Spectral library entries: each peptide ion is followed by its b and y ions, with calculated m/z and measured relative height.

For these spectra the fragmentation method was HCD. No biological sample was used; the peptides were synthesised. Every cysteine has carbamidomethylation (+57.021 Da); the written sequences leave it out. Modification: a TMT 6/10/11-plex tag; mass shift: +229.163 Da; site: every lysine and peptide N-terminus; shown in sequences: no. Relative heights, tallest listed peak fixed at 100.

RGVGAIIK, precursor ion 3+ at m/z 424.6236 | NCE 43
896.588 | 2 b7
783.504 | 12 b6
730.502 | 3 y5
673.481 | 1 y4
670.420 | 29 b5
602.444 | 8 y3
599.383 | 15 b4
542.361 | 2 b3
489.360 | 69 y2
448.798 | 3 b7^2
443.293 | 2 b2
415.289 | 2 y6^2
392.256 | 14 b6^2
386.271 | 10 b1
376.276 | 100 y1
335.714 | 30 b5^2
300.195 | 18 b4^2
271.684 | 1 b3^2
222.150 | 11 b2^2
193.639 | 11 b1^2

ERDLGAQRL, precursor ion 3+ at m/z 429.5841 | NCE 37
871.484 | 4 b6
800.446 | 2 b5
772.431 | 7 y7
657.404 | 25 y6
630.341 | 2 b3
544.320 | 100 y5
515.314 | 2 b2
500.275 | 47 b7^2
487.299 | 22 y4
464.770 | 8 y8^2
436.245 | 44 b6^2
416.262 | 19 y3
400.727 | 22 b5^2
372.216 | 6 b4^2
359.213 | 16 b1
315.674 | 67 b3^2
288.203 | 6 y2
258.161 | 22 b2^2
132.102 | 9 y1

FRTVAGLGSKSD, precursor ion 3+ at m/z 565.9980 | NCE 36
1163.647 | 4 y10
1118.652 | 4 b9
1062.599 | 6 y9
1031.620 | 5 b8
974.598 | 8 b7
963.531 | 12 y8
892.494 | 22 y7
861.514 | 11 b6
835.472 | 11 y6
804.493 | 7 b5
738.459 | 5 b10^2
733.456 | 5 b4
722.388 | 100 y5
665.367 | 31 y4
660.378 | 11 y11^2
578.335 | 28 y3
516.314 | 31 b8^2
487.803 | 26 b7^2
446.750 | 2 y7^2
431.261 | 38 b6^2
418.240 | 2 y6^2
402.750 | 15 b5^2
377.239 | 5 b1
367.232 | 8 b4^2
361.698 | 5 y5^2
317.697 | 14 b3^2
267.173 | 18 b2^2
221.077 | 20 y2
134.045 | 7 y1

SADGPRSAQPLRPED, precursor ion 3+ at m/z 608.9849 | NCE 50
1012.506 | 10 y9
925.474 | 9 y8
726.378 | 26 y6
661.844 | 11 y12^2
657.341 | 4 b5
629.325 | 6 y5
598.815 | 3 b10^2
560.288 | 42 b4
550.288 | 31 b9^2
516.241 | 7 y4
503.266 | 100 b3
486.259 | 21 b8^2
450.740 | 6 b7^2
407.224 | 7 b6^2
388.239 | 22 b2
360.140 | 26 y3
317.202 | 22 b1
263.087 | 4 y2
134.045 | 4 y1

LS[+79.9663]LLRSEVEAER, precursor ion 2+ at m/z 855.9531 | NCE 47
819.384 | 10 y7
732.352 | 4 y6
603.310 | 15 y5
601.330 | 1 y10^2
544.788 | 1 y9^2
504.241 | 3 y4
375.199 | 38 y3
343.254 | 29 b1
304.162 | 7 y2
175.119 | 100 y1

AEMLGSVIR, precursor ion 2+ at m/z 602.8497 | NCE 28
1030.580 | 36 b8
917.496 | 32 b7
904.492 | 12 y8
818.428 | 20 b6
775.449 | 24 y7
731.396 | 8 b5
561.290 | 16 b3
531.325 | 16 y5
430.250 | 32 b2
301.207 | 28 b1
175.119 | 100 y1

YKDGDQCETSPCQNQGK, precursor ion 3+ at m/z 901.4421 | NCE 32
1837.801 | 8 y14
1665.752 | 10 y12
1642.778 | 19 b10
1555.746 | 11 b9
1454.699 | 7 b8
1248.620 | 15 y9
1165.625 | 8 b6
1155.546 | 8 y16^2
1147.573 | 28 y8
1135.515 | 8 b15^2
1071.485 | 13 b14^2
1060.541 | 100 y7
1037.567 | 15 b5
1014.464 | 16 b13^2
963.488 | 16 y6
950.435 | 13 b12^2
870.419 | 9 b11^2
865.518 | 16 b3
821.893 | 77 b10^2
803.457 | 18 y5
778.377 | 57 b9^2
769.350 | 24 y11^2
727.853 | 51 b8^2
675.399 | 41 y4
663.332 | 14 b7^2
583.316 | 17 b6^2
574.290 | 9 y8^2
561.356 | 29 y3
530.774 | 74 y7^2
519.287 | 93 b5^2
433.263 | 68 b3^2
393.234 | 10 b1
376.276 | 13 y1